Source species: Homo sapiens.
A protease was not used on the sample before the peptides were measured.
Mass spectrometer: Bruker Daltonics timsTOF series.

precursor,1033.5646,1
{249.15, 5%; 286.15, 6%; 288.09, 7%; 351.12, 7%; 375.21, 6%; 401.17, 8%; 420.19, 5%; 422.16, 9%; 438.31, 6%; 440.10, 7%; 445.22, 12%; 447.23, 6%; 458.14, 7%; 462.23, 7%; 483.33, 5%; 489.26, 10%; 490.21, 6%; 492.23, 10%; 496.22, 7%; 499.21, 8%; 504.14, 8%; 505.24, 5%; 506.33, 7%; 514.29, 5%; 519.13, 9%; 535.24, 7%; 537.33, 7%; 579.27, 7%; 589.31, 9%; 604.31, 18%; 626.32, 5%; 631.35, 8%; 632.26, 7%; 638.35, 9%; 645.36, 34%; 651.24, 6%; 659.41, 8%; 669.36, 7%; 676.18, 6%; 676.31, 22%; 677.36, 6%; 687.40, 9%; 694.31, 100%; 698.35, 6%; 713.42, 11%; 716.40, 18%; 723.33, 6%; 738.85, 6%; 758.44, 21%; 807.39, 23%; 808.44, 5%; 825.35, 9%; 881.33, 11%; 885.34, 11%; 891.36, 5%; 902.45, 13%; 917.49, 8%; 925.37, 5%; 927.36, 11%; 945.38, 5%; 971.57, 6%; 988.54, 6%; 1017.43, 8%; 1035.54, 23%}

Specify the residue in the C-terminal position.
W = tryptophan.

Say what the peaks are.
- 694.31: y6
- 807.39: y7
- 676.31: y6-H2O
- 758.44: b7
- 902.45: y8-H2O
- 492.23: y4-H2O
- 687.40: b6
- 659.41: a6
- 506.33: b5-H2O
- 579.27: y5-H2O

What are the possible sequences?
IIIPSYAAW (99%)

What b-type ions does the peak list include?
b6 and b7.

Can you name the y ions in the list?
y6 and y7.